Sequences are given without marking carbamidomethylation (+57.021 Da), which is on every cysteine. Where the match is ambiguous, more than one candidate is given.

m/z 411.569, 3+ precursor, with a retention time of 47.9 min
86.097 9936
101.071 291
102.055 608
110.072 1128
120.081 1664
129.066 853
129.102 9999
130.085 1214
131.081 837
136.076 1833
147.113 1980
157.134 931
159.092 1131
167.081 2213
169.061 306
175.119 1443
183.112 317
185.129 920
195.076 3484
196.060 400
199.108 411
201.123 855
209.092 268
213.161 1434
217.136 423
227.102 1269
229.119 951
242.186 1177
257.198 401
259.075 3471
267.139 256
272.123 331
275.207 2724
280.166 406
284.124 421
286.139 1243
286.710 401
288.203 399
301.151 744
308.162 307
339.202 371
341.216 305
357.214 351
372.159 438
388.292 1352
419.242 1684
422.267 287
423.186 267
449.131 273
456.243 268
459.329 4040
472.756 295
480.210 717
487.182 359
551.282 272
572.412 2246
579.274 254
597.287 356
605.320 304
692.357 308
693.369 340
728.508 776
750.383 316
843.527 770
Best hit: EM[Oxidation]LDGVLAIKK
Reliability: secure, 99%
Alternatives: none in contention
Mods: oxidation on M2
Elemental formula: C54H97N13O17S
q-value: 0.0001
Protein match: Arginine kinase (DPMN_045310, A0A9D4I1A3)
Position in protein: 746-756
Measured neutral mass: 1231.685 Da
Peaks accounted for: imm L/I (86.097), a1 (102.055), y1-H2O (129.102), y1-NH3 (130.085), y1 (147.113), internal LA-CO (157.134), internal LA (185.129), internal LD-CO (201.123), internal VL (213.161), internal LD (229.119), internal IK (242.186), y2-H2O (257.198), b2-H2O (259.075), internal DGV (272.123), y2 (275.207), internal LDG (286.139), y5^2 (286.710), internal GVLA (341.216), b3-H2O (372.159), y3 (388.292), y8^2 (422.267), y4 (459.329), b4-H2O (487.182), y5 (572.412), b6-CH4SO (597.287), y7 (728.508), y8 (843.527)

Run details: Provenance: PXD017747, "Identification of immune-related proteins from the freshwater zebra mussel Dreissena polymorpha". The sample derives from Dreissena polymorpha. Enzymatic digestion was performed using trypsin. The peptides were measured on Q Exactive HF.